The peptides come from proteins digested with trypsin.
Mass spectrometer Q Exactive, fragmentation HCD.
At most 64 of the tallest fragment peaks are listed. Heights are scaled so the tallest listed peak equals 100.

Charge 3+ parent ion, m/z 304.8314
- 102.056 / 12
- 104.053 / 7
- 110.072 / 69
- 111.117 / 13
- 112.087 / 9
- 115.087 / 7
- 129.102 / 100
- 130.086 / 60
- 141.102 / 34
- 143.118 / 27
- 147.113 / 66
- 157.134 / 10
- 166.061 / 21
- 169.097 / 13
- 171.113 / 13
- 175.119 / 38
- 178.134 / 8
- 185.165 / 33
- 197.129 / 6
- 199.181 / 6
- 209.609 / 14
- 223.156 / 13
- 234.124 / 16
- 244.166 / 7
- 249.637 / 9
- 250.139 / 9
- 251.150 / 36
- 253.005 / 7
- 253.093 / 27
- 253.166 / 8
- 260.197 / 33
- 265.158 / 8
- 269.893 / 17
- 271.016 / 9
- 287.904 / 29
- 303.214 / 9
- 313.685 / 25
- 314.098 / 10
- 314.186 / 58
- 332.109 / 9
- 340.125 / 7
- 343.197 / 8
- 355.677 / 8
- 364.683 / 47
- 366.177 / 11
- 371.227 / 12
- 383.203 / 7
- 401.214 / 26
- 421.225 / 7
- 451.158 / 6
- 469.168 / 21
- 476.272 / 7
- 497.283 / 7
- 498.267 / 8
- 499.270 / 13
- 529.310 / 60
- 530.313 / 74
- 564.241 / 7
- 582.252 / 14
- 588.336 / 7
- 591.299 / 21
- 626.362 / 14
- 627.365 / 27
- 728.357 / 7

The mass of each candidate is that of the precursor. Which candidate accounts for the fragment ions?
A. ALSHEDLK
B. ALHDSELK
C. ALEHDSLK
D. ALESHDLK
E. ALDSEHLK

Answer B: ALHDSELK. b and y ions matched in the spectrum: 5 for A, 7 for B, 5 for C, 5 for D and 5 for E.

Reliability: high
Peak assignments: y_1 = 147.113 | y_2 = 260.197 | y_4 = 476.272 | y_5 = 591.299 | y_6 = 728.357 | y_6 2+ = 364.683 | y_7 2+ = 421.225 | y_1-H2O = 129.102 | y_1-NH3 = 130.086 | y_3-H2O = 371.227 | y_6-H2O 2+ = 355.677 | a_2 = 157.134 | int(DSE-H2O) = 314.098 | int(DSE) = 332.109 | int(HDS) = 340.125 | int(LHD) = 366.177 | int(HDSE) = 469.168 | imm. E = 102.056 | imm. H = 110.072